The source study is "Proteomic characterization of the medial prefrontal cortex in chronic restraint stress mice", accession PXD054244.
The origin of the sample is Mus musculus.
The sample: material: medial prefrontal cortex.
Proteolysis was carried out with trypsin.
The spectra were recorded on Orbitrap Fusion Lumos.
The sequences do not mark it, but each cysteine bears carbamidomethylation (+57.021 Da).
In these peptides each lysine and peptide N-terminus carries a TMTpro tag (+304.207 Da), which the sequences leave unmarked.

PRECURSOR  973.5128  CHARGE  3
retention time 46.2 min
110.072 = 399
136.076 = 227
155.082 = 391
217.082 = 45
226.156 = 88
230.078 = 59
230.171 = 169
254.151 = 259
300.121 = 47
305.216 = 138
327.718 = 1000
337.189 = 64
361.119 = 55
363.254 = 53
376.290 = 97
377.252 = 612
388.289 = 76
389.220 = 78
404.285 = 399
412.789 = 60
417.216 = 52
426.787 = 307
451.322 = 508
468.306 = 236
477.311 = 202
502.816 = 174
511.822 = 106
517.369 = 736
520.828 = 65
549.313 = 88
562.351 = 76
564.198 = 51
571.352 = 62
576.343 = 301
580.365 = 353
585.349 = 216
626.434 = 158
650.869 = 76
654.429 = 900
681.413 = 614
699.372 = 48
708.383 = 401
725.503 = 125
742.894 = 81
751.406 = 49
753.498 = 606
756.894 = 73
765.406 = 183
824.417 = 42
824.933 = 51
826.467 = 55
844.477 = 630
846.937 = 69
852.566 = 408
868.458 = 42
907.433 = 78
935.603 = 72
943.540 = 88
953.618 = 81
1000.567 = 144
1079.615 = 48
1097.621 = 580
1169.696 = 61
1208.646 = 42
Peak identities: [(451.322, "y1"), (580.365, "y2"), (681.413, "y3"), (844.477, "y4"), (943.540, "y5"), (1000.567, "y6"), (1097.621, "y7"), (549.313, "y7^2+"), (404.285, "b1"), (517.369, "b2"), (654.429, "b3"), (327.718, "b3^2+"), (753.498, "b4"), (377.252, "b4^2+"), (852.566, "b5"), (426.787, "b5^2+"), (953.618, "b6"), (477.311, "b6^2+"), (520.828, "b7^2+"), (1169.696, "b8"), (585.349, "b8^2+"), (650.869, "b9^2+"), (708.383, "b10^2+"), (765.406, "b11^2+"), (846.937, "b12^2+"), (562.351, "y2-H2O"), (826.467, "y4-H2O"), (1079.615, "y7-H2O"), (1208.646, "y8-H2O"), (935.603, "b6-H2O"), (468.306, "b6-H2O^2+"), (511.822, "b7-H2O^2+"), (576.343, "b8-H2O^2+"), (699.372, "b10-H2O^2+"), (756.894, "b11-NH3^2+"), (376.290, "a1"), (626.434, "a3"), (725.503, "a4"), (155.082, "int PG"), (217.082, "int SE"), (230.078, "int DN"), (254.151, "int PGV"), (361.119, "int MDN"), (417.216, "int PGVY"), (110.072, "Imm-H"), (136.076, "Imm-Y"), (305.216, "tag ion")]
Ranking:
- VIHVVTSEMDNYEPGVYTEK: confident
Mods: only the fixed ones
Molecular formula: C118[13C]14H206N26[15N]4O41S
Calculated monoisotopic mass: 2917.5029 Da
Precursor error: +4.7 ppm
Intensity explained: 91%
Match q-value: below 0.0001
Protein match: Catenin alpha-1 (Ctnna1, P26231)
Position in protein: 552-571
Protein's organism: Mus musculus
Neutral mass: 2917.517 Da
Order not shown by the fragments: none